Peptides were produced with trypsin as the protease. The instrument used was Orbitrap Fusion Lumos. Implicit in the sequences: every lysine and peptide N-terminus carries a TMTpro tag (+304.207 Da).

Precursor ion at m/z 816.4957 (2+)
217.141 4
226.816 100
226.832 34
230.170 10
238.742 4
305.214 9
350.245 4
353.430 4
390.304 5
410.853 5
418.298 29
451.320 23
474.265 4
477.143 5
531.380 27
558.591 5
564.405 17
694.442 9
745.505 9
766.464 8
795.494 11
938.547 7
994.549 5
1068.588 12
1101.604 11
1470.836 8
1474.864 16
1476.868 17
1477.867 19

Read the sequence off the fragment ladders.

The 2+ precursor at m/z 816.4957 corresponds to a neutral mass of 1630.977 Da.

y ladder (C-terminus first), start = water + proton (19.018):
y1 451.320: +432.302 = K(+304.21)
y2 564.405: +113.085 = L/I
y4 766.464: +202.059 = possibly A + M, or C + V, or D + S
y6 938.547: +172.083 = possibly A + T
y7 1101.604: +163.057 = Y
Intact peptide (MH+) less the final y ion: 530.38 = a mass that would fit L/I + L/I, after taking off the terminal +304.21

b series, N-terminal end first, starting from the mass of a proton (1.007):
b1 418.298: +417.291 = L/I with the terminal +304.21
b2 531.380: +113.082 = L/I
b3 694.442: +163.062 = Y
b4 795.494: +101.052 = T
b? 1068.588: +273.094 = possibly S + W
Difference between MH+ less water and the last b ion: 545.39 = possibly K(+304.21) + L/I

b 795.494 plus y 766.464 differs from the neutral mass plus two protons by 71.03 = A

The steps fix LLYTA[gap 202.059]LK, where a mass stands for residues that they leave open. Read L as L or I.

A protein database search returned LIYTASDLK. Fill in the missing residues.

- SD: calculated 202.059, observed 202.059
Total: 1630.979 Da calculated, 1630.977 Da from the precursor.

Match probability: 0.99
Fragment annotation:
451.320,y1
564.405,y2
766.464,y4
938.547,y6
1101.604,y7
418.298,b1
531.380,b2
694.442,b3
795.494,b4
1068.588,b7
390.304,a1
305.214,intact tag